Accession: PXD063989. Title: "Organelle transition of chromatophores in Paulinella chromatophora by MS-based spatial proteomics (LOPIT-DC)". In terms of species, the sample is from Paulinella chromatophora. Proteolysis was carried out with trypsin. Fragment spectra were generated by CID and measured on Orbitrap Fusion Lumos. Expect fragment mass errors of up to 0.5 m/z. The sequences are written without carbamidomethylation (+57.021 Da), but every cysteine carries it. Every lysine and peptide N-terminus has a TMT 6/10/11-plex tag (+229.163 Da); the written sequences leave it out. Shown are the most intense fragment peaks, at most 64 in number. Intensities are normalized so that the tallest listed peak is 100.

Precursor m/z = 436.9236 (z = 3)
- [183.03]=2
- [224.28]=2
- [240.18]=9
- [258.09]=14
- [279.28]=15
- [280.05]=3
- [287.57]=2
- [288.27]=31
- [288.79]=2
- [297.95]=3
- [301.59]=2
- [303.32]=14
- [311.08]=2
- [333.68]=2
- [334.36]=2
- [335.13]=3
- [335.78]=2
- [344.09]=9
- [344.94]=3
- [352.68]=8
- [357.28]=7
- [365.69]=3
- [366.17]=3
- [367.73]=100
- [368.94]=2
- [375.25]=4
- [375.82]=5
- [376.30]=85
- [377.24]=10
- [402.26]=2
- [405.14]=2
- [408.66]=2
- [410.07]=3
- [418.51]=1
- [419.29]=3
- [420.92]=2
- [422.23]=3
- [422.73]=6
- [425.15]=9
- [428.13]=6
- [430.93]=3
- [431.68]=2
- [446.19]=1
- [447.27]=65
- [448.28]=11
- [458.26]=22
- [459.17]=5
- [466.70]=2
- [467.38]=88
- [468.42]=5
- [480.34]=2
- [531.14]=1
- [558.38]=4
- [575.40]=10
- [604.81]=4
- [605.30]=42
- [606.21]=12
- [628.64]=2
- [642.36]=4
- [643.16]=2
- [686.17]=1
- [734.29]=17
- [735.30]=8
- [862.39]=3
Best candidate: DLFEQAK
Match confidence: 99%
Runners-up: -
Modifications: only the fixed ones
Formula: C54[13C]8H99N11[15N]2O17
Precursor error: -0.1 ppm
Bond coverage: 5 of 6
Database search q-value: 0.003
From protein: ATP-dependent zinc metalloprotease FtsH (ftsH, B1X3R4)
Position in protein: 253-259
Stretches of unproven order: D1-L2
What each peak is:
  376.30 y1+
  447.27 y2+
  224.28 y2++
  575.40 y3+
  288.27 y3++
  352.68 y4++
  458.26 b2+
  605.30 b3+
  303.32 b3++
  734.29 b4+
  367.73 b4++
  862.39 b5+
  467.38 b6++
  558.38 y3-NH3+
  422.73 b5-H2O++
  377.24 y1+ isotope
  448.28 y2+ isotope
  459.17 b2+ isotope
  606.21 b3+ isotope
  735.30 b4+ isotope